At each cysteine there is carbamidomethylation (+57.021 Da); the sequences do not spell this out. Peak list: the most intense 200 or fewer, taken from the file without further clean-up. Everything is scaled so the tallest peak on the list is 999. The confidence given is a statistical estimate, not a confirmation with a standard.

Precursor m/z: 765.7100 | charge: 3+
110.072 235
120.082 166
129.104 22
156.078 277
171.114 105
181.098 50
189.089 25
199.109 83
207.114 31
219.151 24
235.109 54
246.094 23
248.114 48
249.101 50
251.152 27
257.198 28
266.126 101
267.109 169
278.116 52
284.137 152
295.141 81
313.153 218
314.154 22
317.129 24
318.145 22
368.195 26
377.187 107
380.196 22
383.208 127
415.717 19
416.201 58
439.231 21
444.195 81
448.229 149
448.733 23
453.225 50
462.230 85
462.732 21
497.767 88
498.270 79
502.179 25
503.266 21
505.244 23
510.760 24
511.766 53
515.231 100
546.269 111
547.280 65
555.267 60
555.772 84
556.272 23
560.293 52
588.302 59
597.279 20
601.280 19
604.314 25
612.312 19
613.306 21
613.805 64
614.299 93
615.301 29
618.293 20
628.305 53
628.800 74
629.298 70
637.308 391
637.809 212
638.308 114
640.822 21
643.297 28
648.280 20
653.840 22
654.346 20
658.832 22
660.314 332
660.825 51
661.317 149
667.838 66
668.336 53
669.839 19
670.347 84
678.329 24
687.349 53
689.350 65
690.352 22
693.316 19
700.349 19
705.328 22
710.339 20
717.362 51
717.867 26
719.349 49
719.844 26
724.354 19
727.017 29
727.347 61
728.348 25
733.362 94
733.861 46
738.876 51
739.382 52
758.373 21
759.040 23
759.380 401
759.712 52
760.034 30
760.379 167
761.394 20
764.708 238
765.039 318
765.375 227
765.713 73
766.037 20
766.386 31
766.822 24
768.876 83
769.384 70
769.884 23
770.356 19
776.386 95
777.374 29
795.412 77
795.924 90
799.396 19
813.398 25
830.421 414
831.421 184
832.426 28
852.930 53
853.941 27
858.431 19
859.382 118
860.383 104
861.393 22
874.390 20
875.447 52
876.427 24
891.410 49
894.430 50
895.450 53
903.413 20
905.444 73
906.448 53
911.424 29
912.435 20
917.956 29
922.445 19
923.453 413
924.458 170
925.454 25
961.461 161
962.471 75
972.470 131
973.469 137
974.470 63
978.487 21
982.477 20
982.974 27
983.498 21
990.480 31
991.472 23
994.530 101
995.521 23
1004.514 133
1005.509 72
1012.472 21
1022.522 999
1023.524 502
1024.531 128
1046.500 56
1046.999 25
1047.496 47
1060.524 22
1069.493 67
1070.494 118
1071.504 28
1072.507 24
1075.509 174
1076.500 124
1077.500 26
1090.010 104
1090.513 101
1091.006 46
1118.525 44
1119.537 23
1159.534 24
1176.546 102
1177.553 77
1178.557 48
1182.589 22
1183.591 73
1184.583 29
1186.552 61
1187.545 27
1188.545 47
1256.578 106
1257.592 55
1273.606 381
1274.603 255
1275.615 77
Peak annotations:
110.07: H immonium
120.08: F immonium
129.10: b2++
156.08: y1
171.11: AV internal
181.10: PT-H2O internal
189.09: TS internal
199.11: PT internal
207.11: SF-CO internal
235.11: SF internal
246.09: NM internal
257.20: b2
266.13: y2-H2O
267.11: y2-NH3
278.12: NY internal
284.14: y2
295.14: PTN-H2O internal
313.15: PTN internal
314.15: PTN internal 13C
317.13: NMA internal
377.19: VNY internal
380.20: y6++
383.21: y3
415.72: y7++
416.20: NMAV internal
444.20: PTNM internal
453.23: b8-H2O++
462.23: b8++
462.73: b8++ 13C
505.24: NYVQ internal
511.77: b9++
515.23: PTNMA internal
546.27: y4
560.29: b10++
588.30: b5
614.30: PTNMAV internal
615.30: PTNMAV internal 13C
628.31: y11-H2O++
628.80: y11-NH3++
629.30: y11-NH3++ 13C
637.31: y11++
637.81: y11++ 13C
638.31: y11++ 13C2
658.83: b12-H2O++
660.31: y5
661.32: y5 13C
667.84: b12++
668.34: b12++ 13C
678.33: y12-NH3++
689.35: b6
690.35: b6 13C
724.35: b13-H2O++
733.36: b13++
733.86: b13++ 13C
758.37: b7-H2O
759.38: y6
760.03: prec-NH3+++
760.38: y6 13C
765.71: prec+++
768.88: b14++
769.38: b14++ 13C
769.88: b14++ 13C2
776.39: b7
813.40: y7-NH3
830.42: y7
831.42: y7 13C
832.43: y7 13C2
905.44: b8-H2O
906.45: b8-H2O 13C
923.45: b8
924.46: b8 13C
925.45: b8 13C2
961.46: y8
962.47: y8 13C
994.53: a9
1004.51: b9-H2O
1005.51: b9-H2O 13C
1022.52: b9
1023.52: b9 13C
1024.53: b9 13C2
1075.51: y9
1159.53: y10-NH3
1176.55: y10
1177.55: y10 13C
1178.56: y10 13C2
1256.58: y11-NH3
1273.61: y11
1274.60: y11 13C
1275.62: y11 13C2
Hits:
1) KKDSETSFVPTNMAVNYVQH (99%)
Chemical formula: C100H155N27O33S
Calculated monoisotopic mass: 2294.1001 Da
Precursor mass error: +3.5 ppm
Source protein: Splicing factor C9orf78 (C9orf78, Q9NZ63)
Residues: 205-224
Neutral mass: 2294.108 Da

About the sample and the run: Sampled organism(s): Homo sapiens. Fragmentation used: HCD.